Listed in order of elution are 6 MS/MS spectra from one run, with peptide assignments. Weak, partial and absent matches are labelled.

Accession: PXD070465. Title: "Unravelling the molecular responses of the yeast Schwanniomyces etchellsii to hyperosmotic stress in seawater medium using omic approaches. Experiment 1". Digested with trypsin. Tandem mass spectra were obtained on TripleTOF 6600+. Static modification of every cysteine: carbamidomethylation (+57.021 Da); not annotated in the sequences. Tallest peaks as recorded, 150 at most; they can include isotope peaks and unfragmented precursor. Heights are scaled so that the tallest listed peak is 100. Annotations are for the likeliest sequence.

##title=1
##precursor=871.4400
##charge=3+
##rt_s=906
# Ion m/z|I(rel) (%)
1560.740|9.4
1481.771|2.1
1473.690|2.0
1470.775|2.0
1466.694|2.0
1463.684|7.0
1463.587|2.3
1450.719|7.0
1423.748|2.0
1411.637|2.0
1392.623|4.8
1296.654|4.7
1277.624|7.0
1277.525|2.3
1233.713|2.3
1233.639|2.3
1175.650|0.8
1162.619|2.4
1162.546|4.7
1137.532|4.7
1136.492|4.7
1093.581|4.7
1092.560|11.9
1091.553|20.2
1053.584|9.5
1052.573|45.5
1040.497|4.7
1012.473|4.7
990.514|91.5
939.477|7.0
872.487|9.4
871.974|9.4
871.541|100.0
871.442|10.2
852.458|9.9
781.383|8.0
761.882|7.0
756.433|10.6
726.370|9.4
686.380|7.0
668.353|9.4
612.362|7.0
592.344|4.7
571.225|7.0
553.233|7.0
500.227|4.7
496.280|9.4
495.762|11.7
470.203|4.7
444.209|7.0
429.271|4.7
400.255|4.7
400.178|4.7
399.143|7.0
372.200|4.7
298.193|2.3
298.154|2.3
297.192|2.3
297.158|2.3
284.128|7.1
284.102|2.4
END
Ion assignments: 990.514 [y9]; 495.762 [y9++]; 1091.553 [y10]; 1277.624 [y12]; 1463.684 [y14]; 1560.740 [y15]; 756.433 [b7]; 1052.573 [b10]; 668.353 [b13++]; 1450.719 [b14]; 871.442 [precursor+++]; 297.158 [internal APQ]; 297.192 [internal KAP]; 444.209 [internal SINE]; 1053.584 [b10 isotope]; 1092.560 [y10 isotope]
Assignment: LSINEKAPQAPADDATPSNTTTLEK
Match confidence: 90%
Modified residues: none
Formula: C110H182N30O43
Residues whose order the peaks leave open: L1-A7, P8-A10, A12-D13, P17-K25

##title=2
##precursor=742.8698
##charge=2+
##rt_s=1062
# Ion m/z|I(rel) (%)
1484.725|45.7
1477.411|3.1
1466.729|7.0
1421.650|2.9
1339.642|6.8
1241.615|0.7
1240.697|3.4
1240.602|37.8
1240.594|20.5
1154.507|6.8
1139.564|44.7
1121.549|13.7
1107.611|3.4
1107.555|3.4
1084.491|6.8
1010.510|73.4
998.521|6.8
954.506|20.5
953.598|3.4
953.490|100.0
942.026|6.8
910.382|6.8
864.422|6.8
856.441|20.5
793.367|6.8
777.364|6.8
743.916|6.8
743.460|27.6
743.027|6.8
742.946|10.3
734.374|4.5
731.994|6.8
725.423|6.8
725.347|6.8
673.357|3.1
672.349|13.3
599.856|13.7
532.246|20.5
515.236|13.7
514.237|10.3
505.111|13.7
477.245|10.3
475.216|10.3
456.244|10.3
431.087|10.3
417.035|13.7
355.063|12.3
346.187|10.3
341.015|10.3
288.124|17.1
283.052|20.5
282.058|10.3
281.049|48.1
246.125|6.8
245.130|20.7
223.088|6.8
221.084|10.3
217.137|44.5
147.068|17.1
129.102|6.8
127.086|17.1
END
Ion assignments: 672.349 [y6]; 856.441 [y8]; 953.490 [y9]; 477.245 [y9++]; 1010.510 [y10]; 1139.564 [y11]; 1240.602 [y12]; 245.130 [b2]; 475.216 [b4]; 532.246 [b5]; 1154.507 [b11]; 129.102 [y1-H2O]; 1121.549 [y11-H2O]; 514.237 [b5-H2O]; 217.137 [a2]; 1484.725 [precursor]; 673.357 [y6 isotope]; 1241.615 [y12 isotope]
Assignment: MITEGPPSPEDIAK
Match confidence: 99%
Modified residues: none
Formula: C64H105N15O23S
Residues whose order the peaks leave open: M1-I2, P7-S8, P9-D11, I12-K14

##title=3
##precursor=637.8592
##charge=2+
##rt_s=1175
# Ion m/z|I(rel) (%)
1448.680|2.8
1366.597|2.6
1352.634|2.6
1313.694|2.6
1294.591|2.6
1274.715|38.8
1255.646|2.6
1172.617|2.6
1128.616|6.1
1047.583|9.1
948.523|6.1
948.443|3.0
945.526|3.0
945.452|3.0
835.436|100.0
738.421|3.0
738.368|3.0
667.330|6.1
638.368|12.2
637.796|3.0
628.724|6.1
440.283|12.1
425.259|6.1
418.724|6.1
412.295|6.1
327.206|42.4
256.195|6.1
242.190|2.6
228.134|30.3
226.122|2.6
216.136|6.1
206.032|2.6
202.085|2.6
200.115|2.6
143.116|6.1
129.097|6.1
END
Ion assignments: 738.368 [y6]; 835.436 [y7]; 948.523 [y8]; 1047.583 [y9]; 228.134 [b2]; 327.206 [b3]; 440.283 [b4]; 412.295 [a4]; 1274.715 [precursor]
Assignment: LNVLPPTYTTR
Match confidence: 90%
Modified residues: none
Formula: C58H95N15O17
Residues whose order the peaks leave open: L1-N2, P6-R11

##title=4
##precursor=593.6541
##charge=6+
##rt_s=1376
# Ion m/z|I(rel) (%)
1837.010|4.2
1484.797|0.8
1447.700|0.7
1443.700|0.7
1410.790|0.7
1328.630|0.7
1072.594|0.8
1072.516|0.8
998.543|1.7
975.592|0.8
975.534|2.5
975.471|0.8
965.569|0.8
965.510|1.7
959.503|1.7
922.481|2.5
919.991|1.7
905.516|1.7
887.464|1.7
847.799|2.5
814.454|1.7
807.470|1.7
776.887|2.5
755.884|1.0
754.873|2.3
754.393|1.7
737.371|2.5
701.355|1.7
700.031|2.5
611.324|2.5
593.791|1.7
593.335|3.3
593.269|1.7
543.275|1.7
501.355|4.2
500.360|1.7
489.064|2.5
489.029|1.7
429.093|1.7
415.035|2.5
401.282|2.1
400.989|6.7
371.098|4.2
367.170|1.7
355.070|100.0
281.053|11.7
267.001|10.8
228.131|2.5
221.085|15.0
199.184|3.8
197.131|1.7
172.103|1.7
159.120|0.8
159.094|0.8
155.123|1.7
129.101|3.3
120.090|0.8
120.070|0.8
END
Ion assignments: 401.282 [y3]; 500.360 [y4]; 807.470 [y6]; 922.481 [y7]; 611.324 [y10++]; 754.873 [y13++]; 1072.594 [y20++]; 367.170 [b4]; 543.275 [b10++]; 1837.010 [b18]; 975.534 [b19++]; 887.464 [y16-H2O++]
Assignment: AASHPHHFLSVTKPGVVAIVGTEGNKDCFVILR
Match confidence: 90%
Modified residues: only the fixed ones
Formula: C160H254N46O44S
Residues whose order the peaks leave open: A1-H4, P5-S10, V11-K13, P14-A18, G21-E23, G24-K26, C28-F29, I31-R33

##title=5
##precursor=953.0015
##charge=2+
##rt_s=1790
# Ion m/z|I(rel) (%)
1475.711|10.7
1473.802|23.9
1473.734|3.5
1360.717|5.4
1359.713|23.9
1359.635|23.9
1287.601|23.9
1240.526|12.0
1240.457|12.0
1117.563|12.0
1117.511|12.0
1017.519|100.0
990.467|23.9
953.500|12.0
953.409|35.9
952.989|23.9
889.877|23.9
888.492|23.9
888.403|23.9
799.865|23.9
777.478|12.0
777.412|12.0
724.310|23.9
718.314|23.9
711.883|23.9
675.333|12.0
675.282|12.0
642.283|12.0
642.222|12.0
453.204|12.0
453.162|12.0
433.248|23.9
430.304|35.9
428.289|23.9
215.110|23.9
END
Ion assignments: 430.304 [y4]; 1017.519 [y10]; 433.248 [b4]; 888.492 [b8]; 1475.711 [b14]
Assignment: YVGLLDNINADDATVALK
Match confidence: 60%

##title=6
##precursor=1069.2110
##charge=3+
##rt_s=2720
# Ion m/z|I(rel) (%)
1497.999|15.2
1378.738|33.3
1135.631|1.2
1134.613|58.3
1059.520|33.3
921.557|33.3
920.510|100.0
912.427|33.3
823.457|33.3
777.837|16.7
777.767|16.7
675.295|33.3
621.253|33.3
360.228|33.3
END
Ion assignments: 823.457 [y7]; 920.510 [y8]; 1134.613 [y10]; 1378.738 [y12]; 1059.520 [b9]
Assignment: ALFCEPDLLLLDEPSNMLDVPSITYLAR
Match confidence: 60%